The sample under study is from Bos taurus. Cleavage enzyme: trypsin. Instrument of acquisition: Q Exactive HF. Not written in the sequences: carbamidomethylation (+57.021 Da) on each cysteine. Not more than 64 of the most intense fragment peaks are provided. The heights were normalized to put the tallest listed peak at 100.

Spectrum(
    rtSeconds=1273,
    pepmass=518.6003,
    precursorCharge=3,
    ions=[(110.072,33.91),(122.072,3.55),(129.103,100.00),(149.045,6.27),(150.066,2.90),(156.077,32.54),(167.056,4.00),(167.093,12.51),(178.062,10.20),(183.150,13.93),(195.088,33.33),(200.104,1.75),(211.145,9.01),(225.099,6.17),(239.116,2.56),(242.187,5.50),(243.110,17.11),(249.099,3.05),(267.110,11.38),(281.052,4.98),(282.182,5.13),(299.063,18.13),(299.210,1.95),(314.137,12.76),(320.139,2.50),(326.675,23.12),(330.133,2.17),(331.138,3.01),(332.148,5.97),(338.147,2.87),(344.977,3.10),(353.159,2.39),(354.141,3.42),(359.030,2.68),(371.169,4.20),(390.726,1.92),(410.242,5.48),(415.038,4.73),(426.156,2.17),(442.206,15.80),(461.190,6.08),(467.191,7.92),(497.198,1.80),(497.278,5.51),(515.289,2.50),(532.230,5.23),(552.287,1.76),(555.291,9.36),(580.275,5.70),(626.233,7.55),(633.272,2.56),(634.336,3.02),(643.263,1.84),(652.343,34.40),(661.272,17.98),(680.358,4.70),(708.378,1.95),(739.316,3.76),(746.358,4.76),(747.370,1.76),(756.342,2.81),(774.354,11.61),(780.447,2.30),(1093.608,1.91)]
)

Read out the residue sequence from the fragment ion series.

The uncharged mass of the precursor at m/z 518.6003 (3+) is 1552.779 Da.

Take water plus a proton (19.018) as the start and read the y series from the C-terminus:
y1 156.077: +137.059 = H
y2 243.110: +87.033 = S
y3 371.169: +128.059 = Q
y4 442.206: +71.037 = A
y5 555.291: +113.085 = L/I
y6 652.343: +97.052 = P
y7 780.447: +128.104 = K
y? 1093.608: +313.161 = an unassigned stretch
The last y ion falls 460.18 short of MH+, which corresponds to an unassigned stretch

b ladder from the N-terminus, baseline proton = 1.007:
b2 195.088: +194.081 = a gap that may be G + H (this step gives no order)
b3 332.148: +137.060 = H
b4 461.190: +129.042 = E
b5 532.230: +71.040 = A
b6 661.272: +129.042 = E
b7 774.354: +113.082 = L/I

Together the steps give [194.081]HEAELKPLAQSH, with each open stretch written as its mass. Any L could be I.

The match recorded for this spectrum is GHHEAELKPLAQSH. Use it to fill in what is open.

GH accounts for the 194.081 gap (calc. 194.080).
The whole peptide comes to 1552.775 Da, against 1552.779 measured.

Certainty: firm, 99%
Assignments: 110.07 imm(H); 156.08 y1; 167.09 a2; 183.15 int PL-CO; 195.09 b2; 200.10 int AQ; 211.15 int PL; 225.10 y2-H2O; 239.12 int HE-CO; 242.19 int LK; 243.11 y2; 249.10 int HE-H2O; 267.11 int HE; 282.18 int PLA; 314.14 b3-H2O; 320.14 int HEA-H2O; 326.68 y6^2; 330.13 int EAE; 331.14 b6^2; 332.15 b3; 338.15 int HEA; 353.16 y3-H2O; 354.14 y3-NH3; 371.17 y3; 390.73 y7^2; 410.24 int PLAQ; 442.21 y4; 461.19 b4; 467.19 int HEAE; 497.28 int PLAQS; 532.23 b5; 555.29 y5; 634.34 y6-H2O; 643.26 b6-H2O; 652.34 y6; 661.27 b6; 680.36 y12^2; 746.36 a7; 756.34 b7-H2O; 774.35 b7; 780.45 y7; 1093.61 y10